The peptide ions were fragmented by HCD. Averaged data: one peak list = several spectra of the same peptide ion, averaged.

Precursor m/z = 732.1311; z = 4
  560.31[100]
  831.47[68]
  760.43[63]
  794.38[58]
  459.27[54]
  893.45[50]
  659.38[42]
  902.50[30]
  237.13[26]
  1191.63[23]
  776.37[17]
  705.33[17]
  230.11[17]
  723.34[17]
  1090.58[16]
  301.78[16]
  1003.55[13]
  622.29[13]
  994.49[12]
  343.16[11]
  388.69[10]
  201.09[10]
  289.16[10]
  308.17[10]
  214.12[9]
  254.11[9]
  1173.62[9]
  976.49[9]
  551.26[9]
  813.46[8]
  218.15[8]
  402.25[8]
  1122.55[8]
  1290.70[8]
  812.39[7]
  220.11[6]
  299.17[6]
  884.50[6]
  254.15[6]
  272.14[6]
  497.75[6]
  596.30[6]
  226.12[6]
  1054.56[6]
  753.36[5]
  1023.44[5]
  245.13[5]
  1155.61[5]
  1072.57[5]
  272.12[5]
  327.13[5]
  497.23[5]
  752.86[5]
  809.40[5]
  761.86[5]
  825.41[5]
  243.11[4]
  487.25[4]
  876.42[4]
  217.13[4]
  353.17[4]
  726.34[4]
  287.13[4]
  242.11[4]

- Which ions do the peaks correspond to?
  289.16 y2 | 402.25 y3 | 459.27 y4 | 560.31 y5 | 659.38 y6 | 760.43 y7 | 831.47 y8 | 902.50 y9 | 1003.55 y10 | 1090.58 y11 | 1191.63 y12 | 1290.70 y13 | 237.13 b2 | 308.17 b3 | 551.26 b6 | 622.29 b7 | 723.34 b8 | 794.38 b9 | 893.45 b10 | 994.49 b11 | 497.75 b11++ | 1122.55 b12 | 726.34 b16++ | 761.86 b17++ | 272.14 y2-NH3 | 813.46 y8-H2O | 884.50 y9-H2O | 1072.57 y11-H2O | 1173.62 y12-H2O | 705.33 b8-H2O | 353.17 b8-H2O++ | 776.37 b9-H2O | 388.69 b9-H2O++ | 976.49 b11-H2O | 752.86 b17-H2O++ | 753.36 b17-NH3++ | 809.40 b18-H2O++ | 201.09 EA internal | 230.11 TQ internal | 243.11 QN internal | 287.13 TGGA internal | 299.17 GGAL internal

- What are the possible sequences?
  {"VHAGGEATAVTQNTGGALVTSTAATVTGINR": "high, 99%"}

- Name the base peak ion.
  At m/z 560.31: y5, corresponding to the last 5 residues (TGINR), charge 1+.

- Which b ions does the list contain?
  b2, b3, b6, b7, b8, b9, b10, b11, b12, b16 and b17.